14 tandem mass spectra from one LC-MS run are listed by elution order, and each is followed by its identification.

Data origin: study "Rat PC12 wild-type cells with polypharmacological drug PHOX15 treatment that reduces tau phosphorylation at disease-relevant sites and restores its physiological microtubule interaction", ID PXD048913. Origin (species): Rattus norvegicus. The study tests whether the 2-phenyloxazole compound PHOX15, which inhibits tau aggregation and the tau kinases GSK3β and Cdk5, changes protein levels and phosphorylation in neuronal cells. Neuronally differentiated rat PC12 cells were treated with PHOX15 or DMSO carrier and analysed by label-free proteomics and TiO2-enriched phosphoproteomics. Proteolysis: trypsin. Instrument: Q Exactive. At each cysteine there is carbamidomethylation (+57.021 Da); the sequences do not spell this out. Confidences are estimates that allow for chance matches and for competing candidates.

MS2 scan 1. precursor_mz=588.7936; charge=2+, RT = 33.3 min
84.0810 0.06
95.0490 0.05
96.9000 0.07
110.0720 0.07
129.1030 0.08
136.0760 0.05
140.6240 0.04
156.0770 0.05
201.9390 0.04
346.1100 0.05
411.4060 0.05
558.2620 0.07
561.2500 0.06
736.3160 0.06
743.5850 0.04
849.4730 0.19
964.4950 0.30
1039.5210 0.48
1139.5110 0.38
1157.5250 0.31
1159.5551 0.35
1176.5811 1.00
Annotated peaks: 156.0770 is y1 +H, 736.3160 is y7, 849.4730 is b7, 964.4950 is b8 +D, 1176.5811 is prec, 110.0720 is imm(H)
Best candidate: QRRPPVDDGH (strong)
Residues whose order the peaks leave open: Q1-R3, P4-D7

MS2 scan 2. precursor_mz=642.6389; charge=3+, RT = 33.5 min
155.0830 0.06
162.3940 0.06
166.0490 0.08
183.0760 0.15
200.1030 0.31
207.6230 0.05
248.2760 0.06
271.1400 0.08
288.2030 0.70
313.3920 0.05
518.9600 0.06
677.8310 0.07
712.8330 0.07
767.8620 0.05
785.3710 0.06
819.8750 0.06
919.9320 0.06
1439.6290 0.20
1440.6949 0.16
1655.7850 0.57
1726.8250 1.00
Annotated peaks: 288.2030 is y2 +IR, 1440.6949 is y12, 1655.7850 is y14 +SQ, 1726.8250 is y15 +A, 200.1030 is b2 +AQ, 271.1400 is b3 +A, 183.0760 is b2-NH3
Best candidate: AQASQSTQAHENNRDIR (strong)
Residues whose order the peaks leave open: A1-Q2, S4-Q5, S6-D15, I16-R17

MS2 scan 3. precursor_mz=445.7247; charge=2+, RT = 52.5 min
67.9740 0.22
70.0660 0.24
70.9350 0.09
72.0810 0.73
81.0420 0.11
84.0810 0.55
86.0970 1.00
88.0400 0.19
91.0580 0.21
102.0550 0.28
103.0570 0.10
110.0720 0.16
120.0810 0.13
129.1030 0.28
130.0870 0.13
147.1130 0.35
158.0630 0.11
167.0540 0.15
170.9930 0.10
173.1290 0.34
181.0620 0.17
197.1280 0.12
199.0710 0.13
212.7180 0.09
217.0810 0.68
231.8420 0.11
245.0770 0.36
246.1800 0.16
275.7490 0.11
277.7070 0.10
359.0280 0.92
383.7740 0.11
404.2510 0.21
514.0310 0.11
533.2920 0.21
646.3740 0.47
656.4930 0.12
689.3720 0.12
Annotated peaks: 147.1130 is y1 +K, 246.1800 is y2 +V, 404.2510 is y4 +SA, 533.2920 is y5 +E, 646.3740 is y6 +I, 245.0770 is b2 +DE, 129.1030 is y1-H2O, 130.0870 is y1-NH3, 88.0400 is a1, 217.0810 is a2, 72.0810 is imm(V), 84.0810 is imm(K-NH3), 86.0970 is imm(L/I), 102.0550 is imm(E)
Best candidate: DEIESAVK (very strong)
Residues whose order the peaks leave open: D1-E2, S5-A6

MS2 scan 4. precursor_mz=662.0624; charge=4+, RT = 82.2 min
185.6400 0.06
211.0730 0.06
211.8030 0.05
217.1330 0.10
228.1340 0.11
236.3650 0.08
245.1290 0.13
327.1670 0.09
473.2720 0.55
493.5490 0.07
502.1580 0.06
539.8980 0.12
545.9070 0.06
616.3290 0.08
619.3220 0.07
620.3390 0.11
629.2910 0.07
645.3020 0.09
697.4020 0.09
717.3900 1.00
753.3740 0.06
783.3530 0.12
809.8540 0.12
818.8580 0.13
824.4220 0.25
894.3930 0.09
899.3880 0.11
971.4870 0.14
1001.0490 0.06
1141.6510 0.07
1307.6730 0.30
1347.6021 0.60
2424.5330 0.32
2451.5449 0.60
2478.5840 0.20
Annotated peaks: 473.2720 is y5, 620.3390 is y6 +F, 717.3900 is y7 +P, 616.3290 is b6, 753.3740 is b7 +H, 824.4220 is b8 +A, 1347.6021 is b12, 493.5490 is b13^3 +M, 783.3530 is b14^2 +S, 228.1340 is y5-H2O^2, 899.3880 is b16-H2O^2, 217.1330 is PF-CO internal, 245.1290 is PF internal, 327.1670 is PASA internal
Best candidate: RYPAGAHAPHCEMSSYIPFPASAK (strong)
Residues whose order the peaks leave open: R1-A6, P9-E12, S15-I17, P20-K24

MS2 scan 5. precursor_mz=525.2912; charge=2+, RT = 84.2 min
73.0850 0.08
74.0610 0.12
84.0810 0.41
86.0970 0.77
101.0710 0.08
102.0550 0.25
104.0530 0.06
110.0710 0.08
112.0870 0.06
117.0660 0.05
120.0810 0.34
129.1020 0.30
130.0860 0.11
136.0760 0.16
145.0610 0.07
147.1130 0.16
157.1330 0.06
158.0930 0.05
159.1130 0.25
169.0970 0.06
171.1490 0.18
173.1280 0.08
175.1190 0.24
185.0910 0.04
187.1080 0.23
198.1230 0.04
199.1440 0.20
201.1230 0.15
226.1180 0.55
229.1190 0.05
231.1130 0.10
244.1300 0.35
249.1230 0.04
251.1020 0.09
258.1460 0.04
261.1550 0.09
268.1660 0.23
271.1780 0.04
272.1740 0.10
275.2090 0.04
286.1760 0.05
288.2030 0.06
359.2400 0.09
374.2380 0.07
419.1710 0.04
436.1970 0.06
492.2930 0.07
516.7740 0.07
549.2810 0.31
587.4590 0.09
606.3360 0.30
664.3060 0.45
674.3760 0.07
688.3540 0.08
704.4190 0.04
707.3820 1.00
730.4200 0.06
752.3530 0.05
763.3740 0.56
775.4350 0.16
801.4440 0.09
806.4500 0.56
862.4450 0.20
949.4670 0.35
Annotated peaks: 175.1190 is y1 +R, 288.2030 is y2 +L, 492.2930 is y4 +GF, 606.3360 is y5 +N, 707.3820 is y6 +T, 806.4500 is y7 +V, 145.0610 is b2 +GS, 244.1300 is b3 +V, 158.0930 is y1-NH3, 271.1780 is y2-NH3, 226.1180 is b3-H2O, 117.0660 is a2, 516.7740 is prec-NH3^2, 159.1130 is SV-CO internal, 169.0970 is SV-H2O internal, 171.1490 is VV-CO internal, 173.1280 is VT-CO internal, 187.1080 is SV internal, 199.1440 is VV internal, 201.1230 is VT internal, 268.1660 is SVV-H2O internal, 286.1760 is SVV internal, 74.0610 is imm(T), 86.0970 is imm(L/I), 112.0870 is imm(R-NH3), 120.0810 is imm(F)
Best candidate: GSVVTNGFLR (very strong)
Residues whose order the peaks leave open: G1-S2, G7-F8

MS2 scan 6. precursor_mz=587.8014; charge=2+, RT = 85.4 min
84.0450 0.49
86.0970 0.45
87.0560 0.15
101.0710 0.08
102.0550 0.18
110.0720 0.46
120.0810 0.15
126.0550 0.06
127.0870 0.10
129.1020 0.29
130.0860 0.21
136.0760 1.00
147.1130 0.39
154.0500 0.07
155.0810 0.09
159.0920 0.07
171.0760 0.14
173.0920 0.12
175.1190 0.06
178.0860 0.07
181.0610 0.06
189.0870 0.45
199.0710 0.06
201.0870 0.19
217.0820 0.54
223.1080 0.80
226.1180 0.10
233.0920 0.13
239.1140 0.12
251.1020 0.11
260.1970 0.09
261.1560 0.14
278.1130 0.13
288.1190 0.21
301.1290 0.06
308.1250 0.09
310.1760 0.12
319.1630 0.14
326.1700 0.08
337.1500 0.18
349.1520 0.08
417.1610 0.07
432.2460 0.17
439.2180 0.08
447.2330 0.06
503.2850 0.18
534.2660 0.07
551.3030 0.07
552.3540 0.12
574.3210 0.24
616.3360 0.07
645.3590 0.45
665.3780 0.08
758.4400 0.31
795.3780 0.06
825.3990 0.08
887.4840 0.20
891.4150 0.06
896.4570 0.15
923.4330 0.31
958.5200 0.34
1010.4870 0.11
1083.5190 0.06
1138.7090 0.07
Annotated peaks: 147.1130 is y1 +K, 319.1630 is y3 +GD, 432.2460 is y4 +L, 503.2850 is y5 +A, 574.3210 is y6 +A, 645.3590 is y7 +A, 758.4400 is y8 +L, 887.4840 is y9 +E, 958.5200 is y10 +A, 217.0820 is b2 +SE, 288.1190 is b3 +A, 417.1610 is b4 +E, 129.1020 is y1-H2O, 130.0860 is y1-NH3, 199.0710 is b2-H2O, 1010.4870 is b11-H2O, 189.0870 is a2, 84.0450 is imm(E-H2O), 86.0970 is imm(L/I), 102.0550 is imm(E)
Best candidate: SEAELAAALGDK (very strong)
Residues whose order the peaks leave open: S1-E2, G10-D11

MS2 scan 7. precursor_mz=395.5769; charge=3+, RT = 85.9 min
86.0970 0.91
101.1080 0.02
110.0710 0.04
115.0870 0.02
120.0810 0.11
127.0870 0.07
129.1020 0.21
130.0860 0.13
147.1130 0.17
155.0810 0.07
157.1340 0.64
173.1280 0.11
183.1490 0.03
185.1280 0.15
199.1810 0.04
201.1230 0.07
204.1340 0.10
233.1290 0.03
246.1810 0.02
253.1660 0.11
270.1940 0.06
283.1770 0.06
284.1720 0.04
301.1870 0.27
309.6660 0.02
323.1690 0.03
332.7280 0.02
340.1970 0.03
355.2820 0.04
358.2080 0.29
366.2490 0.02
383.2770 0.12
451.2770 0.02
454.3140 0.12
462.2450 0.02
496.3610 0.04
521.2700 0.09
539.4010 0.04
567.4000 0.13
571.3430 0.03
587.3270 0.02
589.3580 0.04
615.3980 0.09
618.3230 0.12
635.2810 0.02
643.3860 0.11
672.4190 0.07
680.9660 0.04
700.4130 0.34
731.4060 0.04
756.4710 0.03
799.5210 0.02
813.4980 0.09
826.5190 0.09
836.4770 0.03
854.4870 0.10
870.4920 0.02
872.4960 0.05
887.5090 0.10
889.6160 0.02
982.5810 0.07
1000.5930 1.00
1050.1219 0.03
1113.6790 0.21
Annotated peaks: 147.1130 is y1 +K, 204.1340 is y2 +G, 301.1870 is y3 +P, 358.2080 is y4 +G, 521.2700 is y5 +Y, 618.3230 is y6 +P, 309.6660 is y6^2, 731.4060 is y7 +L, 887.5090 is y8 +R, 1000.5930 is y9 +L, 1113.6790 is y10 +L, 185.1280 is b2 +AL, 454.3140 is b4 +LR, 567.4000 is b5 +L, 332.7280 is b6^2 +P, 129.1020 is y1-H2O, 130.0860 is y1-NH3, 283.1770 is y3-H2O, 340.1970 is y4-H2O, 870.4920 is y8-NH3, 157.1340 is a2, 539.4010 is a5, 127.0870 is GP-CO internal, 155.0810 is GP internal, 270.1940 is LR internal, 383.2770 is LLR internal, 496.3610 is LLRL internal, 86.0970 is imm(L/I), 101.1080 is imm(K)
Best candidate: ALLRLPYGPGK (very strong)
Residues whose order the peaks leave open: none

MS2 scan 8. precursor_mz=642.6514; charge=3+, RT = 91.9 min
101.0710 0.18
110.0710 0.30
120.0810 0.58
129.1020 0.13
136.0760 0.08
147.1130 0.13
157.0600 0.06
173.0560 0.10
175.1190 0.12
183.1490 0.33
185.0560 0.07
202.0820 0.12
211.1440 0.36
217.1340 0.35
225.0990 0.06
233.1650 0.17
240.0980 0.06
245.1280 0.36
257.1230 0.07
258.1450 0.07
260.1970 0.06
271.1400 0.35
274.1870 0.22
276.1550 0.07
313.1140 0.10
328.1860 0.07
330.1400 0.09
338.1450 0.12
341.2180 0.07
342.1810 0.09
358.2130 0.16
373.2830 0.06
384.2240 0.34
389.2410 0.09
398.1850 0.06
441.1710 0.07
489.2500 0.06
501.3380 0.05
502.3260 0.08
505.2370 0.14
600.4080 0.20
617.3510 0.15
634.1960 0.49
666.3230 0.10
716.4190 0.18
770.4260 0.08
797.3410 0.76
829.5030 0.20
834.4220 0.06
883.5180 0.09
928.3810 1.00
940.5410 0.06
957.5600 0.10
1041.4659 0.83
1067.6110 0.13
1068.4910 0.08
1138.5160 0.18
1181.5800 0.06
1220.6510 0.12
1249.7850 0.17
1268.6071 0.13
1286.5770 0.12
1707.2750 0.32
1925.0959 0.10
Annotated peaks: 175.1190 is y1 +R, 274.1870 is y2 +V, 666.3230 is y5 +NYD, 1068.4910 is y9, 1181.5800 is y10 +I, 1268.6071 is y11 +S, 358.2130 is b3 +IFP, 233.1650 is a2, 110.0710 is imm(H), 120.0810 is imm(F), 136.0760 is imm(Y)
Best candidate: IFPYHSISESVNYDVR (strong)
Residues whose order the peaks leave open: I1-P3, Y4-H5, S8-V11, N12-D14
Further peaks fit a co-eluting peptide: FPLMYEENSR (2+, m/z 643.30): 245.1280 is b2, 489.2500 is b4, 505.2370 is y4, 797.3410 is y6, 928.3810 is y7, 1041.4659 is y8, 1138.5160 is y9

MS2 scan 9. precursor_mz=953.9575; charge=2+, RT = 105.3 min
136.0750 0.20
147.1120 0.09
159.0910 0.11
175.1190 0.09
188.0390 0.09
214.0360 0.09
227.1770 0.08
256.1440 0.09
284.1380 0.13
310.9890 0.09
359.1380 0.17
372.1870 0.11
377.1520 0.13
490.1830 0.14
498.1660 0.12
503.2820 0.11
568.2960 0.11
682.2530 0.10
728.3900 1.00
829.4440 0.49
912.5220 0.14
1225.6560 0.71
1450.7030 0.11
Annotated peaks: 147.1120 is y1 +K, 503.2820 is y4 +LQD, 728.3900 is y6 +PQ, 829.4440 is y7 +T, 1225.6560 is y10 +PWI, 377.1520 is b4, 682.2530 is b7 +MSS, 372.1870 is y3-H2O, 359.1380 is b4-H2O, 490.1830 is b5-H2O, 256.1440 is PW-CO internal, 284.1380 is PW internal, 159.0910 is imm(W)
Best candidate: GSMTMSSPWITPQLQDK (strong)
Residues whose order the peaks leave open: G1-T4, M5-S7, P8-I10, P12-Q13, L14-D16

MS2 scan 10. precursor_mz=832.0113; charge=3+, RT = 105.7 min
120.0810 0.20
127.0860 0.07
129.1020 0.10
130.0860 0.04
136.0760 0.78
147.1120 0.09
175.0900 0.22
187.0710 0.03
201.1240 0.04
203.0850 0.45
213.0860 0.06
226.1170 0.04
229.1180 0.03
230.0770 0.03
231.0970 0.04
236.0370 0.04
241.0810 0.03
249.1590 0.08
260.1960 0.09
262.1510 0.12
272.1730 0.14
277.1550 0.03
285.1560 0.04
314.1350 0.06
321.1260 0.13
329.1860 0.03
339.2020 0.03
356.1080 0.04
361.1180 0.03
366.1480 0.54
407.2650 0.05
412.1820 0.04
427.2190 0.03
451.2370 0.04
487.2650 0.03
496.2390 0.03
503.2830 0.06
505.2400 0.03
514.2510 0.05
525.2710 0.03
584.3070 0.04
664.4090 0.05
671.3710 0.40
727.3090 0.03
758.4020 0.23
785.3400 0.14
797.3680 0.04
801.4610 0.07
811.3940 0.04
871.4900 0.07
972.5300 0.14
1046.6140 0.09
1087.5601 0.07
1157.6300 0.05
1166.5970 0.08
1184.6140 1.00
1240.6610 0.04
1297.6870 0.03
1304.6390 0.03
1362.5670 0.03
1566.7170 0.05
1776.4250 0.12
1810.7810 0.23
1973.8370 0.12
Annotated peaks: 262.1510 is y2 +SR, 505.2400 is y4 +QD, 727.3090 is y12^2, 1566.7170 is y13 +L, 1810.7810 is y15 +ED, 1973.8370 is y16 +Y, 241.0810 is b2-H2O, 356.1080 is b3-H2O, 231.0970 is a2, 120.0810 is imm(F), 136.0760 is imm(Y)
Best candidate: EEDFYEDLDRFEENGTQDSR (strong)
Residues whose order the peaks leave open: E1-F4, E6-D7, D9-T16, Q17-D18, S19-R20
Further peaks fit a co-eluting peptide: AMYLPDTLSPADQLK (2+, m/z 831.92): 147.1120 is y1, 203.0850 is b2, 260.1960 is y2, 366.1480 is b3, 503.2830 is y4, 671.3710 is y6, 758.4020 is y7, 871.4900 is y8, 972.5300 is y9, 1087.5601 is y10, 1184.6140 is y11

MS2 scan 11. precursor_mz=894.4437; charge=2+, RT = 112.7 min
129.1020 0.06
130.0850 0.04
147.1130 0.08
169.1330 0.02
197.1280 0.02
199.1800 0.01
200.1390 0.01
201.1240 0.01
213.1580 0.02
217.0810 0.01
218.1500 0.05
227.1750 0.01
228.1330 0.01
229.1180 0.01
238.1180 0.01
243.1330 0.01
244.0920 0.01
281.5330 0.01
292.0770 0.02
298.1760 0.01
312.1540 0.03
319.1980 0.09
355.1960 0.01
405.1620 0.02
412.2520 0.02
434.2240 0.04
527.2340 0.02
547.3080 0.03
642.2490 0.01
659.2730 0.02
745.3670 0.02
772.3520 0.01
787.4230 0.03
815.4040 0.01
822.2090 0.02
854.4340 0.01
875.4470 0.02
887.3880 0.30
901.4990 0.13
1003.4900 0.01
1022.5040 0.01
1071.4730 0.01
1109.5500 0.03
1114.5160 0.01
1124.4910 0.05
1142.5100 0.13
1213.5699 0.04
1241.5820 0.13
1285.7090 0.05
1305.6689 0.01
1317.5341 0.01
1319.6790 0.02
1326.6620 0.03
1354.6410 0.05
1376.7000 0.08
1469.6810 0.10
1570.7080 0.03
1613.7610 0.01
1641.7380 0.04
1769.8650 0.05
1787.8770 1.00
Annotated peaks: 147.1130 is y1 +K, 218.1500 is y2 +A, 319.1980 is y3 +T, 434.2240 is y4 +D, 547.3080 is y5 +L, 901.4990 is y9, 1285.7090 is y12 +RLD, 659.2730 is b5, 772.3520 is b6 +L, 887.3880 is b7 +D, 1071.4730 is b9 +PS, 1142.5100 is b10 +A, 1241.5820 is b11 +V, 1469.6810 is b13 +LD, 129.1020 is y1-H2O, 130.0850 is y1-NH3, 200.1390 is y2-H2O, 201.1240 is y2-NH3, 787.4230 is y8-NH3, 642.2490 is b5-NH3, 527.2340 is b9-H2O^2, 1124.4910 is b10-H2O, 1114.5160 is a10, 1787.8770 is prec, 213.1580 is VL internal, 217.0810 is DT internal, 229.1180 is LD internal, 355.1960 is PSAV internal
Best candidate: (-17.03)-QEFDRLDPSAVLDTAK (very strong)
Residues whose order the peaks leave open: Q1-D4, P8-S9

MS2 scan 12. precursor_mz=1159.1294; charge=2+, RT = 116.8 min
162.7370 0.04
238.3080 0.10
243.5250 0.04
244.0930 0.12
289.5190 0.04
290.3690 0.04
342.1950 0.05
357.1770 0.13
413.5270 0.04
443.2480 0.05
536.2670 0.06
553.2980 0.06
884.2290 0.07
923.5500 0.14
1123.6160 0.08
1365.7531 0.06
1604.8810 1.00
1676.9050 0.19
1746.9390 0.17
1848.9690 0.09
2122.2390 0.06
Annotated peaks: 923.5500 is y8, 1123.6160 is y10 +AE, 1365.7531 is y12 +EI, 1604.8810 is y15 +PAA, 1746.9390 is y17 +AA, 244.0930 is b2 +QD, 357.1770 is b3 +L, 553.2980 is b5-H2O, 443.2480 is DLLT internal
Best candidate: QDLLTAAPAAEIAEGLNLHTIR (strong)
Residues whose order the peaks leave open: Q1-D2, L4-T5, P8-A10, E11-I12, A13-E14, G15-R22

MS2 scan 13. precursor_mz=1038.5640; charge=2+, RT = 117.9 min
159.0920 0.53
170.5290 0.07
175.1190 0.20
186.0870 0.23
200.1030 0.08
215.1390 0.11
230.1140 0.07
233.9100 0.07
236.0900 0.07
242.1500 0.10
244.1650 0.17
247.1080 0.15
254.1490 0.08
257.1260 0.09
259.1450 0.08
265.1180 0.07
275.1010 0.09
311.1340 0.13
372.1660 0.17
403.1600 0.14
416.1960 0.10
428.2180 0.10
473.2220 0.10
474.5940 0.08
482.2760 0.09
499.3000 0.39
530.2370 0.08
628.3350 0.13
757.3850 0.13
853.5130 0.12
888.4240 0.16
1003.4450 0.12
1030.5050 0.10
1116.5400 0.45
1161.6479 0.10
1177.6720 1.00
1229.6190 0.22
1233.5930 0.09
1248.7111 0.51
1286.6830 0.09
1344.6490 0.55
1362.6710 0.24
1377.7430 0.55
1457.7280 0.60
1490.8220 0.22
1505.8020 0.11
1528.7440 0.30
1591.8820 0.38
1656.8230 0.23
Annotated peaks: 175.1190 is y1 +R, 1177.6720 is y10, 1248.7111 is y11 +A, 1377.7430 is y12 +E, 1490.8220 is y13 +L, 1591.8820 is y14 +T, 186.0870 is b2 +GQ, 372.1660 is b3 +W, 159.0920 is imm(W)
Best candidate: GQWLTLEAPLDTINVHLR (strong)
Residues whose order the peaks leave open: G1-Q2, P9-L17
Further peaks fit a co-eluting peptide: EYQQALDILDMEEPINR (2+, m/z 1039.00): 499.3000 is y4, 757.3850 is y6, 888.4240 is y7, 1003.4450 is y8, 1116.5400 is y9, 1229.6190 is y10, 1344.6490 is y11, 1457.7280 is y12, 1656.8230 is y14

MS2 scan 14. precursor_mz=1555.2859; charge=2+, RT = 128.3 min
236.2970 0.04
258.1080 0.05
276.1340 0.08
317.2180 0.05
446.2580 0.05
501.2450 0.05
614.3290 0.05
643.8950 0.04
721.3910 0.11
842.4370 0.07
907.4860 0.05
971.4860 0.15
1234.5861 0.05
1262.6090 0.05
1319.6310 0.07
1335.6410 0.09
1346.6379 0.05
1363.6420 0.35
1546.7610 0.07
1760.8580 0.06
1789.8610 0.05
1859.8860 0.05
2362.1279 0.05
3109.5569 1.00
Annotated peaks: 317.2180 is y3 +LGK, 446.2580 is y4 +E, 721.3910 is y6 +FQ, 907.4860 is y8 +SV, 501.2450 is b4, 614.3290 is b5 +I, 842.4370 is b7 +VE, 971.4860 is b8 +E, 1262.6090 is b10 +QY, 1363.6420 is b11 +T, 1859.8860 is b16, 1346.6379 is b11-NH3, 1546.7610 is prec-NH3^2, 3109.5569 is prec, 258.1080 is EQ internal, 276.1340 is FQ internal
Best candidate: RTNEIVEEQYTPQSLATLESVFQELGK (strong)
Residues whose order the peaks leave open: R1-E4, V6-E7, Q9-Y10, P12-A16, T17-E19, S20-V21, F22-Q23, L25-K27